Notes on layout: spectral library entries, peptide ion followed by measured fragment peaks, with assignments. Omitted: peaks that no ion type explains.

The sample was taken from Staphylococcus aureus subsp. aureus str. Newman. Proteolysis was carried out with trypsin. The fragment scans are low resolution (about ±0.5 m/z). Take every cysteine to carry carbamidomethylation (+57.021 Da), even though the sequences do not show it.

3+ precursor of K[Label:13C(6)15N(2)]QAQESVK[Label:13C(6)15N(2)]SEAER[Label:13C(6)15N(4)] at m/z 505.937
690.45 [100] = y12++
626.38 [62] = y11++
601.30 [35] = y5
462.22 [20] = y8++
737.54 [15] = y6
779.51 [13] = b7
369.03 [12] = y6++
761.52 [9] = b7-H2O
602.32 [7] = y5 isotope
680.48 [7] = b6
666.47 [6] = b12++
575.36 [5] = b5-H2O
590.77 [5] = y10++
ID confidence: 99%